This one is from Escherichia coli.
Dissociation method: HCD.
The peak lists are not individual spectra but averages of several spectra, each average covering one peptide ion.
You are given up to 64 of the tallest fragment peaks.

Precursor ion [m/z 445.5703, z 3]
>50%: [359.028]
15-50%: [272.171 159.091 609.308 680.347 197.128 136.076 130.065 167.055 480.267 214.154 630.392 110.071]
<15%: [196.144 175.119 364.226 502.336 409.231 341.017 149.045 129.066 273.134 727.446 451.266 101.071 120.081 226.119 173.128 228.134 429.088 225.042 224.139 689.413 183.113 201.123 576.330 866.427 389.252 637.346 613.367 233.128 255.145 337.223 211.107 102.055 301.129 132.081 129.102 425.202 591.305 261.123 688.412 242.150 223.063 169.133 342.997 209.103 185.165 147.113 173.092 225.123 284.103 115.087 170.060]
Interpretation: QILNWAEAHPR
P(correct): 0.99
Also possible: none close
Mods: none
Molecular formula: C60H91N19O16
Calculated monoisotopic mass: 1333.6891 Da
Backbone bonds with an ion: 8 of 10
From protein: Lysophospholipase L2 (pldB, P07000)
Species: Escherichia coli
Residues the ladder does not order: Q1-I2, L3-N4
Ion assignments:
m/z 101.071: a1
m/z 102.055: immonium E
m/z 110.071: immonium H
m/z 159.091: immonium W
m/z 175.119: y1
m/z 214.154: a2
m/z 224.139: b2-H2O
m/z 225.123: b2-NH3
m/z 242.150: b2
m/z 255.145: y2-NH3
m/z 272.171: y2
m/z 337.223: b3-H2O
m/z 409.231: y3
m/z 425.202: y7-NH3(2+)
m/z 451.266: b4-H2O
m/z 480.267: y4
m/z 609.308: y5
m/z 637.346: b5-H2O
m/z 680.347: y6
m/z 866.427: y7